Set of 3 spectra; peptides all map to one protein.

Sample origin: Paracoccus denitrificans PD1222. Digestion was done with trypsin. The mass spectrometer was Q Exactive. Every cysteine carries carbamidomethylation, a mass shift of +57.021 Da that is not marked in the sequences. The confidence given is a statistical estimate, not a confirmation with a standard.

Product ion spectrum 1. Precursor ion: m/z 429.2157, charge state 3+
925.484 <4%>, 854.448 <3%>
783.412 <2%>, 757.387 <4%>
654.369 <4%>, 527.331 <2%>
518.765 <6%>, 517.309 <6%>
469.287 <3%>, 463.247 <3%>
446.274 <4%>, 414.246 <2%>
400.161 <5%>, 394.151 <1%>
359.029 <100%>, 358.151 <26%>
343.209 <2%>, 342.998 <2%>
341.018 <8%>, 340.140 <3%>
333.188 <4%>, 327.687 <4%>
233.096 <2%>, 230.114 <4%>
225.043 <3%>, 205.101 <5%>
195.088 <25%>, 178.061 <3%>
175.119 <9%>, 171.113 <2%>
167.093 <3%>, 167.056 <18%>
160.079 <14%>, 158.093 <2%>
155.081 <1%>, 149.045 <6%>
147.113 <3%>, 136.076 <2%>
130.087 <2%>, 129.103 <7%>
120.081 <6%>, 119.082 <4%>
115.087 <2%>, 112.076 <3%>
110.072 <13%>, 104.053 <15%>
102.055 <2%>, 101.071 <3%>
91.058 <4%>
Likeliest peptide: MTQAAEHALSAR
Assignment confidence: 0.99
Matched peaks: imm. M 104.05, imm. H 110.07, y1 175.12, y5 517.31, y10-NH3^2 518.77, a2 205.10, y6 654.37, y9 925.48, y4 446.27, y3 333.19, y6^2 327.69, imm. Q 101.07, y9^2 463.25, y8 854.45, y7 783.41, imm. E 102.06, y1-NH3 158.09, b2 233.10

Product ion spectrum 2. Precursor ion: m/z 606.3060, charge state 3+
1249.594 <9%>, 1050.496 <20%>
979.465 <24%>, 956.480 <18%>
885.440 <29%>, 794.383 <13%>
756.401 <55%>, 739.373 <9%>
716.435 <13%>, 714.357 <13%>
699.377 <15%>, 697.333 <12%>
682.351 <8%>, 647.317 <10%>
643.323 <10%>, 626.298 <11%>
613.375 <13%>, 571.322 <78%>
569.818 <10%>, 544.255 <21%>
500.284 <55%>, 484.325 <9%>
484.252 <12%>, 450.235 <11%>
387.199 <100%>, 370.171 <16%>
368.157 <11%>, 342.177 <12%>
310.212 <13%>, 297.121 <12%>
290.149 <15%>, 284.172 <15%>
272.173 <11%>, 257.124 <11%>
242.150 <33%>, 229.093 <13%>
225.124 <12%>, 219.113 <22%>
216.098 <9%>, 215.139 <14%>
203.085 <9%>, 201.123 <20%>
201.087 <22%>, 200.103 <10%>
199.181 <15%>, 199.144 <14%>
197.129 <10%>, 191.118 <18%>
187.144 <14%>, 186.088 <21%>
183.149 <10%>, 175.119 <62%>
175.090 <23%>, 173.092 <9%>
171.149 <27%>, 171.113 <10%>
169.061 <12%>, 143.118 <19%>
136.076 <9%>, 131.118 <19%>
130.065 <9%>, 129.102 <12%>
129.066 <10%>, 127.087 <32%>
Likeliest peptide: AMNNLVAFAEGQALPDR
Assignment confidence: 0.99
Matched peaks: y3 387.20, y5 571.32, y1 175.12, y7 756.40, y4 500.28, y8 885.44, a2 175.09, internal-AF 219.11, internal-AE 201.09, b5 544.26, internal-GQ 186.09, internal-VA-CO 143.12, y9 956.48, internal-AF-CO 191.12, y3-NH3 370.17, y6 699.38, y2 290.15, b7 714.36, internal-NN 229.09, b7-NH3 697.33, internal-NNL 342.18, internal-GQA 257.12, b6-NH3 626.30, internal-QA 200.10, b6 643.32, internal-VA 171.11, internal-AE-CO 173.09, y7-NH3 739.37, b2 203.09, y6-NH3 682.35
Probably co-isolated: IQLTLAQAGQFYAEHK, 3+, precursor 606.66. Ions: b2 242.15, y2 284.17, y4 484.25, y5 647.32, y6 794.38, y8 979.47, y9 1050.50, y11 1249.59

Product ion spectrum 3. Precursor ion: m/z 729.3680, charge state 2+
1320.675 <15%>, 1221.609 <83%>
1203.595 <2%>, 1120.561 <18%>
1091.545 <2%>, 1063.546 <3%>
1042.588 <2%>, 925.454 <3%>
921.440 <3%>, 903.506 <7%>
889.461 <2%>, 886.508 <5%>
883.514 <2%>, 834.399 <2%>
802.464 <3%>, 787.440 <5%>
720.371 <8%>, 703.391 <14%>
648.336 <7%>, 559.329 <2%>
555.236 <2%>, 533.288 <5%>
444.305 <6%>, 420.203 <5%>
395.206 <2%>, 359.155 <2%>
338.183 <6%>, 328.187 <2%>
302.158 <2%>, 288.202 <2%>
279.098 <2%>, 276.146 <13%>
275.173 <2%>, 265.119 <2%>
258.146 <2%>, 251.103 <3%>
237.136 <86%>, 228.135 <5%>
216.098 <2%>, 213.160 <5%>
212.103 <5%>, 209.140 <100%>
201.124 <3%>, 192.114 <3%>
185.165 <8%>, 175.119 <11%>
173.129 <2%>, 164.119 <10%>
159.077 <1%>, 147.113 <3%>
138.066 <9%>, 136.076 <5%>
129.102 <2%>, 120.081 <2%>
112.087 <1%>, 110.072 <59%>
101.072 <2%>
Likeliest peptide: HVTGCTVGIIGMGR
Assignment confidence: 0.99
Matched peaks: a2 209.14, b2 237.14, y12 1221.61, imm. H 110.07, y11 1120.56, y13 1320.68, y7 703.39, y1 175.12, precursor-H2O^2 720.37, y9 903.51, b3 338.18, y4 420.20, y5 533.29, internal-VT 201.12, y8 802.46, b9 925.45, y10 1063.55, y12-H2O 1203.60, internal-VT-CO 173.13, b5 555.24, b4 395.21, internal-VTG 258.15, imm. R-NH3 112.09, internal-TG 159.08

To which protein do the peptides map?
D-isomer specific 2-hydroxyacid dehydrogenase, NAD-binding protein (Pden_2196, A1B444).

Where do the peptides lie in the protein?
MTQAAEHALSAR (9-20), HVTGCTVGIIGMGR (141-154), AMNNLVAFAEGQALPDR (298-314).

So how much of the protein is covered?
Covered: 43 of 316 residues = 14%.